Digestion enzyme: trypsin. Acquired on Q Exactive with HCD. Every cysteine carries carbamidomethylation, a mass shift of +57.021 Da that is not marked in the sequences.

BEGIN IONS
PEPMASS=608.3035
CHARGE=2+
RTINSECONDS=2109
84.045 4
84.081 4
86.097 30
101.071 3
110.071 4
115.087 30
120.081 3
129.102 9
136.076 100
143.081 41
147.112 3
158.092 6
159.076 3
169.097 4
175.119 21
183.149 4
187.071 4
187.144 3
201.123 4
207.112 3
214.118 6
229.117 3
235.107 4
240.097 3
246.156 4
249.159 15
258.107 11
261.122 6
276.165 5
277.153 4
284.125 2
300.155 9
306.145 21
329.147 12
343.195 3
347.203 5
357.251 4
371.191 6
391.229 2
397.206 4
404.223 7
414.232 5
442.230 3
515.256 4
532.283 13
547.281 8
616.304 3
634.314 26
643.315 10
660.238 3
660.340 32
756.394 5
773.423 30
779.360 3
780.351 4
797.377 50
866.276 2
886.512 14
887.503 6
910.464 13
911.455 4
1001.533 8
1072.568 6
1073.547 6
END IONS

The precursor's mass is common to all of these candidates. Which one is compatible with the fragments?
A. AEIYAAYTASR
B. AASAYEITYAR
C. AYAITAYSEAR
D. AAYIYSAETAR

(D)
Matched b and y ion counts: 1 for A, 4 for B, 6 for C and 9 for D.

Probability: 99%
Annotation:
84.045 immonium E-H2O
86.097 immonium L/I
115.087 a2
136.076 immonium Y
143.081 b2
158.092 y1-NH3
159.076 internal-SA
175.119 y1
207.112 internal-AY-CO
235.107 internal-AY
246.156 y2
249.159 internal-YI-CO
277.153 internal-YI
306.145 b3
347.203 y3
547.281 y5
616.304 y6-H2O
634.314 y6
779.360 y7-H2O
780.351 y7-NH3
797.377 y7
910.464 y8